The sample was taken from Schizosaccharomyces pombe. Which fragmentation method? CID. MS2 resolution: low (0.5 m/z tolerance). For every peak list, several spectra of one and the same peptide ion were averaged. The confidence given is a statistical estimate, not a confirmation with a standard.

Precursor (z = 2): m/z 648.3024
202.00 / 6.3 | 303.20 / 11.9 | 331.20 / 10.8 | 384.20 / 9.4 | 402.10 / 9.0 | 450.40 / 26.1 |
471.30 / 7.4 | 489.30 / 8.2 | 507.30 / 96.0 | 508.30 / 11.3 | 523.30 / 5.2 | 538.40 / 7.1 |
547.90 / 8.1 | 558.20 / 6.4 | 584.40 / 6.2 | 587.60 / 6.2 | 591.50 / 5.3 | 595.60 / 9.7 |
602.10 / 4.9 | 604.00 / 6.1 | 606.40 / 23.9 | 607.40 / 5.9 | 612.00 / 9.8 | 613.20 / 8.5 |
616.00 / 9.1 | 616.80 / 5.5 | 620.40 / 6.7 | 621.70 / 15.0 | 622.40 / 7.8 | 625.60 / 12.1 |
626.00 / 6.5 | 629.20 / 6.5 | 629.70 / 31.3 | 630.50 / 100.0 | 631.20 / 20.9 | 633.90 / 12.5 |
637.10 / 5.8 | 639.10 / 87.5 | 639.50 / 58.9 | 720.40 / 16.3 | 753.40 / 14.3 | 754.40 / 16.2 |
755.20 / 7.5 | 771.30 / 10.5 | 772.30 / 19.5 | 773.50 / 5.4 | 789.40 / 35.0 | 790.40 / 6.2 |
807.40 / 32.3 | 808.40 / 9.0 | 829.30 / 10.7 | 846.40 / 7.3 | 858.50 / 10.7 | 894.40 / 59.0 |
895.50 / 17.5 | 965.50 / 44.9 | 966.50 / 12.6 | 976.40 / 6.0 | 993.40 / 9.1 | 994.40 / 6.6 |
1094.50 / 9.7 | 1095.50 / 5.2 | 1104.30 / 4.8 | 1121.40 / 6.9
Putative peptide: NSEASSNVGFQR, 99%
Explained intensity: 60%; Bond coverage: 11 of 11; Species: Schizosaccharomyces pombe
Fragment assignments:
202.00 / 6.3 [b2+] | 303.20 / 11.9 [y2+ or a3+] | 331.20 / 10.8 [b3+] | 384.20 / 9.4 [b4-H2O+] | 402.10 / 9.0 [b4+] | 450.40 / 26.1 [y3+] |
471.30 / 7.4 [b5-H2O+] | 489.30 / 8.2 [b5+ or y4-H2O+] | 507.30 / 96.0 [y4+] | 508.30 / 11.3 [y4+ iso1] | 523.30 / 5.2 [unassigned] | 538.40 / 7.1 [unassigned] |
547.90 / 8.1 [y10++] | 558.20 / 6.4 [b6-H2O+] | 584.40 / 6.2 [unassigned] | 587.60 / 6.2 [unassigned] | 591.50 / 5.3 [y11++] | 595.60 / 9.7 [unassigned] |
602.10 / 4.9 [unassigned] | 604.00 / 6.1 [unassigned] | 606.40 / 23.9 [y5+] | 607.40 / 5.9 [y5+ iso1] | 612.00 / 9.8 [unassigned] | 613.20 / 8.5 [unassigned] |
616.00 / 9.1 [unassigned] | 616.80 / 5.5 [unassigned] | 620.40 / 6.7 [unassigned] | 621.70 / 15.0 [unassigned] | 622.40 / 7.8 [unassigned] | 625.60 / 12.1 [unassigned] |
626.00 / 6.5 [unassigned] | 629.20 / 6.5 [unassigned] | 629.70 / 31.3 [unassigned] | 630.50 / 100.0 [unassigned] | 631.20 / 20.9 [unassigned] | 633.90 / 12.5 [unassigned] |
637.10 / 5.8 [unassigned] | 639.10 / 87.5 [precursor-H2O++] | 639.50 / 58.9 [unassigned] | 720.40 / 16.3 [y6+] | 753.40 / 14.3 [unassigned] | 754.40 / 16.2 [unassigned] |
755.20 / 7.5 [unassigned] | 771.30 / 10.5 [b8-H2O+] | 772.30 / 19.5 [b8-NH3+] | 773.50 / 5.4 [unassigned] | 789.40 / 35.0 [b8+] | 790.40 / 6.2 [unassigned] |
807.40 / 32.3 [y7+] | 808.40 / 9.0 [y7+ iso1] | 829.30 / 10.7 [b9-NH3+] | 846.40 / 7.3 [b9+] | 858.50 / 10.7 [unassigned] | 894.40 / 59.0 [y8+] |
895.50 / 17.5 [y8+ iso1] | 965.50 / 44.9 [y9+] | 966.50 / 12.6 [y9+ iso1] | 976.40 / 6.0 [b10-NH3+] | 993.40 / 9.1 [b10+] | 994.40 / 6.6 [b10+ iso1] |
1094.50 / 9.7 [y10+] | 1095.50 / 5.2 [y10+ iso1] | 1104.30 / 4.8 [unassigned] | 1121.40 / 6.9 [b11+]